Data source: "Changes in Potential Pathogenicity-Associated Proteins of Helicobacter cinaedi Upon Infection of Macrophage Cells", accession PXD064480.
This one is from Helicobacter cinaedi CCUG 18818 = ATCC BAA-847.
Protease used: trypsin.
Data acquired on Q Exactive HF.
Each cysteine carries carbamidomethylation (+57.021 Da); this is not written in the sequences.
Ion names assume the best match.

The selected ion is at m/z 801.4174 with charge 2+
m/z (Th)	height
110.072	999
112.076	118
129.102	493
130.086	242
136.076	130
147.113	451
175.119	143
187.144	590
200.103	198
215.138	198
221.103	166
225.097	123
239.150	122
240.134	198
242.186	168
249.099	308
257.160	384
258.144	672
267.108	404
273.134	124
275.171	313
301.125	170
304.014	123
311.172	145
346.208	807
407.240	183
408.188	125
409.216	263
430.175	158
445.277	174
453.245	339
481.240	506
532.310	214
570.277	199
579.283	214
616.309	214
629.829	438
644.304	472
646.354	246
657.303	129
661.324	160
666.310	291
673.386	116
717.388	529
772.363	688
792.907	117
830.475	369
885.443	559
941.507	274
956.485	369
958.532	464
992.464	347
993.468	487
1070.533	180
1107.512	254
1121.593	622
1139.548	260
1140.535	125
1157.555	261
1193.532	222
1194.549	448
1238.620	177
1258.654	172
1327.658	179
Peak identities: 110.072 -> H immonium | 129.102 -> y1-H2O | 130.086 -> y1-NH3 | 136.076 -> Y immonium | 147.113 -> y1 | 187.144 -> a2 | 200.103 -> int(AQ) | 215.138 -> b2 | 249.099 -> int(EH-H2O) | 257.160 -> y2-H2O | 258.144 -> y2-NH3 | 267.108 -> int(EH) | 275.171 -> y2 | 346.208 -> y3 | 430.175 -> int(EHY) | 445.277 -> y4 | 453.245 -> a4 | 481.240 -> b4 | 532.310 -> y5 | 570.277 -> b10-H2O²⁺ | 579.283 -> b10²⁺ | 616.309 -> a5 | 629.829 -> y11²⁺ | 644.304 -> b5 | 646.354 -> y6 | 717.388 -> y7 | 772.363 -> b6 | 792.907 -> parent-NH3²⁺ | 830.475 -> y8 | 885.443 -> b7 | 941.507 -> y9-NH3 | 956.485 -> b8 | 958.532 -> y9 | 1070.533 -> b9 | 1121.593 -> y10 | 1139.548 -> b10-H2O | 1140.535 -> b10-NH3 | 1157.555 -> b10 | 1238.620 -> b11-H2O | 1258.654 -> y11 | 1327.658 -> b12
Putative peptide: TLEHYQIANSVAQK
P(correct): 99%
PTMs: none
Intensity explained: 76%
Bond coverage: 12 of 13
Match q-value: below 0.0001
Precursor neutral mass: 1600.820 Da